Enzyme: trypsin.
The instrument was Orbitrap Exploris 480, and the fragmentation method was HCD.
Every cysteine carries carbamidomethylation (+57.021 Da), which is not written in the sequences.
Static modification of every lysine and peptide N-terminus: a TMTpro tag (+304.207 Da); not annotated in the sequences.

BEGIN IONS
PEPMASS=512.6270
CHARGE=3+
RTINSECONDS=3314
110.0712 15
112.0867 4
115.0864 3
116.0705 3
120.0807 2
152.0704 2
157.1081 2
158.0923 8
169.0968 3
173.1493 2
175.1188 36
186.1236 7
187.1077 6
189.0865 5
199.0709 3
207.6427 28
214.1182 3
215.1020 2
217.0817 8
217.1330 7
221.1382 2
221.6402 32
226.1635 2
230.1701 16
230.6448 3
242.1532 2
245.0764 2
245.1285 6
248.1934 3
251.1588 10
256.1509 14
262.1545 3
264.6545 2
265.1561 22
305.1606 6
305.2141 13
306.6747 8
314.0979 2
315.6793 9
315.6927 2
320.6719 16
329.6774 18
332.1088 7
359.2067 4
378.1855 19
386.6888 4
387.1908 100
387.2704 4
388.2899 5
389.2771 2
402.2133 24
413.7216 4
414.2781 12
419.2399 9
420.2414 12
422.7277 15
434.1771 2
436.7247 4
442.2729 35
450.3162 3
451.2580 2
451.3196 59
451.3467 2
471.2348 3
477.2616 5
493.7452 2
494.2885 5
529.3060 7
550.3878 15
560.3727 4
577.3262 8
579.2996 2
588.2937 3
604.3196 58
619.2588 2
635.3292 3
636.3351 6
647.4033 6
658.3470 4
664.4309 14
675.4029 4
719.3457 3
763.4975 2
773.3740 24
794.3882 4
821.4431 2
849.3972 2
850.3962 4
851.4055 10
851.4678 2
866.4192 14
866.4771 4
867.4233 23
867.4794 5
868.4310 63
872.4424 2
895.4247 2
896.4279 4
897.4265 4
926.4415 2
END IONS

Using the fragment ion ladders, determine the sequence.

For precursor m/z 512.6270 and charge 3+: neutral mass 1534.859 Da.

y series, read from the C-terminus, starting from water plus a proton (19.018):
y1 451.3196: +432.3018 = K(+304.21)
y2 550.3878: +99.0682 = V
y3 664.4309: +114.0431 = N
y4 763.4975: +99.0666 = V
Step from the final y ion to the whole peptide (MH+): 772.37 = an unresolved gap

b-ion series, N-terminus onward, starting at 1.007 (a proton):
b1 442.2729: +441.2656 = H with the terminal +304.21
b2 529.3060: +87.0331 = S
b3 658.3470: +129.0410 = E
b4 773.3740: +115.0270 = D
b5 872.4424: +99.0684 = V
Gap from the last b ion to MH+ - H2O: 645.41 = an unresolved gap

The matching sequence is HSEDVNVK, which has a calculated mass of 1534.860 Da.

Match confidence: 0.99
Explained peaks: 110.0712 = imm(H), 186.1236 = int VN-CO, 187.1077 = int DV-CO, 189.0865 = int SE-CO, 199.0709 = int SE-H2O, 214.1182 = int VN, 215.1020 = int DV, 217.0817 = int SE, 221.6402 = b(1)++, 226.1635 = y(1)++, 245.0764 = int ED, 256.1509 = b(2)-H2O++, 265.1561 = b(2)++, 305.2141 = intact tag, 314.0979 = int SED-H2O, 320.6719 = b(3)-H2O++, 329.6774 = b(3)++, 332.1088 = int SED, 378.1855 = b(4)-H2O++, 387.1908 = b(4)++, 414.2781 = a(1)+, 436.7247 = b(5)++, 442.2729 = b(1)+, 451.3196 = y(1)+, 493.7452 = b(6)++, 529.3060 = b(2)+, 550.3878 = y(2)+, 647.4033 = y(3)-NH3+, 658.3470 = b(3)+, 664.4309 = y(3)+, 763.4975 = y(4)+, 773.3740 = b(4)+, 872.4424 = b(5)+